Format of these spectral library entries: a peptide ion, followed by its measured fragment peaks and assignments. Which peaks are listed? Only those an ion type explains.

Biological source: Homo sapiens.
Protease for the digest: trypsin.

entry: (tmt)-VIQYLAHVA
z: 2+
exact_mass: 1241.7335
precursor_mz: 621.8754
ms2:
- [110.072, 100, "immonium H"]
- [136.076, 16, "immonium Y"]
- [181.108, 5, "int(AH-CO)"]
- [209.104, 3, "int(AH)"]
- [209.140, 11, "int(HV-CO)"]
- [230.171, 9, "tag ion"]
- [237.135, 12, "int(HV)"]
- [301.245, 2, "a1"]
- [326.184, 3, "y3"]
- [329.238, 10, "b1"]
- [442.323, 11, "b2"]
- [570.382, 29, "b3"]
- [733.444, 41, "b4"]
- [818.532, 4, "a5"]
- [846.531, 28, "b5"]
- [900.532, 2, "b6-NH3"]
- [917.563, 27, "b6"]
Assignment confidence: confident

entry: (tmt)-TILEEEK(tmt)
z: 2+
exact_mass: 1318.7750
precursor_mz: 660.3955
ms2:
- [230.170, 100, "tag ion"]
- [303.222, 18, "a1"]
- [331.218, 49, "b1"]
- [376.276, 32, "y1"]
- [416.305, 16, "a2"]
- [426.290, 3, "b2-H2O"]
- [444.302, 35, "b2"]
- [505.317, 23, "y2"]
- [557.386, 22, "b3"]
- [634.362, 23, "y3"]
- [686.427, 27, "b4"]
- [763.403, 23, "y4"]
- [815.472, 23, "b5"]
- [876.486, 24, "y5"]
- [944.518, 9, "b6"]
- [989.576, 11, "y6"]
Assignment confidence: confident

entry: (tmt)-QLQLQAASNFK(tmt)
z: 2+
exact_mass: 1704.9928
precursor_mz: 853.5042
ms2:
- [230.171, 100, "tag ion"]
- [330.233, 18, "a1"]
- [358.229, 57, "b1"]
- [376.276, 32, "y1"]
- [471.313, 35, "b2"]
- [523.339, 9, "y2"]
- [599.369, 34, "b3"]
- [712.460, 15, "b4"]
- [840.514, 15, "b5"]
- [911.562, 11, "b6"]
- [982.585, 11, "b7"]
- [994.565, 14, "y7"]
- [1107.648, 13, "y8"]
Assignment confidence: confident

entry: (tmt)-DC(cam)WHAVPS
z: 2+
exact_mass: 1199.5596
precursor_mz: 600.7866
ms2:
- [110.072, 100, "immonium H"]
- [159.092, 9, "immonium W"]
- [181.108, 2, "int(HA-CO)"]
- [197.128, 3, "int(VP)"]
- [203.103, 59, "y2"]
- [209.103, 4, "int(HA)"]
- [230.170, 16, "tag ion"]
- [302.172, 1, "y3"]
- [345.197, 14, "b1"]
- [414.686, 28, "b4^2"]
- [450.205, 6, "b5^2"]
- [477.231, 6, "a2"]
- [505.228, 28, "b2"]
- [663.313, 30, "a3"]
- [691.307, 56, "b3"]
- [800.372, 13, "a4"]
- [828.367, 21, "b4"]
- [871.404, 3, "a5"]
- [899.405, 12, "b5"]
Assignment confidence: fairly confident

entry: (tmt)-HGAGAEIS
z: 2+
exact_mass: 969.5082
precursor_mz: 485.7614
ms2:
- [102.055, 46, "immonium E"]
- [106.050, 11, "y1"]
- [110.072, 8, "immonium H"]
- [183.077, 1, "int(AE-H2O)"]
- [201.087, 8, "int(AE)"]
- [215.139, 11, "int(EI-CO)"]
- [219.134, 14, "y2"]
- [230.170, 60, "tag ion"]
- [243.132, 2, "int(EI)"]
- [258.108, 3, "int(GAE)"]
- [276.658, 58, "b4^2"]
- [312.177, 9, "b5^2"]
- [339.234, 12, "a1"]
- [367.229, 41, "b1"]
- [376.699, 6, "b6^2"]
- [424.252, 22, "b2"]
- [467.293, 11, "a3"]
- [495.288, 27, "b3"]
- [524.316, 2, "a4"]
- [552.310, 80, "b4"]
- [595.351, 48, "a5"]
- [623.346, 100, "b5"]
- [724.395, 40, "a6"]
- [734.381, 2, "b6-H2O"]
- [752.389, 86, "b6"]
Assignment confidence: confident

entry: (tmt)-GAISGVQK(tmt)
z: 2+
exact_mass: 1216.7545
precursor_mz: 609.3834
ms2:
- [230.170, 100, "tag ion"]
- [287.193, 12, "b1"]
- [330.234, 20, "a2"]
- [358.228, 37, "b2"]
- [376.276, 26, "y1"]
- [443.320, 10, "a3"]
- [471.314, 19, "b3"]
- [504.334, 22, "y2"]
- [558.345, 10, "b4"]
- [603.403, 4, "y3"]
- [615.367, 19, "b5"]
- [660.422, 19, "y4"]
- [686.439, 14, "a6"]
- [714.435, 20, "b6"]
- [747.458, 24, "y5"]
- [842.489, 18, "b7"]
- [931.584, 3, "y7"]
Assignment confidence: confident